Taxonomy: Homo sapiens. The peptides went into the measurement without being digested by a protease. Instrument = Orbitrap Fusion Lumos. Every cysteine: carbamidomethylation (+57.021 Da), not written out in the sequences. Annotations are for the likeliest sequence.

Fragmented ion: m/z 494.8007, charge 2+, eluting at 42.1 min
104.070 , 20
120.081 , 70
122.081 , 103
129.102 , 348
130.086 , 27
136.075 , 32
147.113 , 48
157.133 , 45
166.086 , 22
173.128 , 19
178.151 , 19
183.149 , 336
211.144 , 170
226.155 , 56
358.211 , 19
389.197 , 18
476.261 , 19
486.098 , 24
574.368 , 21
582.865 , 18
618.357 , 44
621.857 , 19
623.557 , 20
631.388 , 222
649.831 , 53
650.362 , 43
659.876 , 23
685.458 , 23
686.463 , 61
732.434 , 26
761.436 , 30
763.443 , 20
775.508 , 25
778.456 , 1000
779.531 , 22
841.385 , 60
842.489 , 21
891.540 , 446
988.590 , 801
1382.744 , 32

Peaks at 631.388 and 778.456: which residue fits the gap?
The residue mass of phenylalanine (F) is 147.068, which matches the gap of 147.068.

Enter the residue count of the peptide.
The peptide has 9 residues.

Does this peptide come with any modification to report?
No.

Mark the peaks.
147.113: y1; 574.368: y5; 631.388: y6; 778.456: y7; 891.540: y8; 211.144: b2; 358.211: b3; 842.489: b8; 129.102: y1-H2O; 130.086: y1-NH3; 761.436: y7-NH3; 183.149: a2; 988.590: precursor; 120.081: imm F

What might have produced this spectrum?
PLFGGRLTK
Reliability: 99%

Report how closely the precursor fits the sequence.
The error is +0.3 ppm, given a calculated m/z of 494.8006.